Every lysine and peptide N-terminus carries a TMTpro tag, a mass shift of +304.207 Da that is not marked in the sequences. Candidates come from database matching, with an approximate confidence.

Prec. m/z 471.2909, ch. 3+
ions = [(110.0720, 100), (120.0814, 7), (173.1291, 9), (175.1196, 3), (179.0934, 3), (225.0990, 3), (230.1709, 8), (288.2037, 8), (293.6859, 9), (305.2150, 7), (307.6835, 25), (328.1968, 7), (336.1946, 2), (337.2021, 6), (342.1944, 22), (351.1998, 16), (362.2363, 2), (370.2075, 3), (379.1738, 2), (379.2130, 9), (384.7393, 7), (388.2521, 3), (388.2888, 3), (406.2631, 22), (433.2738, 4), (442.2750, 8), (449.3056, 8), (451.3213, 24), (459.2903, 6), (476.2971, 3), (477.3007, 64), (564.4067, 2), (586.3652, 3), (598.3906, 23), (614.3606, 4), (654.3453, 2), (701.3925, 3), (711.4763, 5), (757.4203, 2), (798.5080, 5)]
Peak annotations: 110.07 = imm. H, 120.08 = imm. F, 225.10 = HS internal, 305.22 = cleaved tag, 307.68 = b3^2+, 342.19 = b4-H2O^2+, 351.20 = b4^2+, 406.26 = b1, 449.31 = a2, 451.32 = y1, 459.29 = b2-H2O, 477.30 = b2, 586.37 = a3, 598.39 = y2, 614.36 = b3, 701.39 = b4, 711.48 = y3, 798.51 = y4
Matches: {"TAHSLFK": "near certain"}
Chemical formula: C53[13C]14H108N12[15N]4O16; Monoisotopic mass: 1410.8480 Da; Precursor mass error: +2.0 ppm; Intensity explained: 77%; Backbone bonds with an ion: 6 of 6; Protein match: Exportin-2 (Cse1l, Q9ERK4); Taxon: Mus musculus; Observed mass: 1410.851 Da

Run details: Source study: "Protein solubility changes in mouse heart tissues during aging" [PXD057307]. organism=Mus musculus. Protease used: trypsin. Setup: Q Exactive HF, HCD.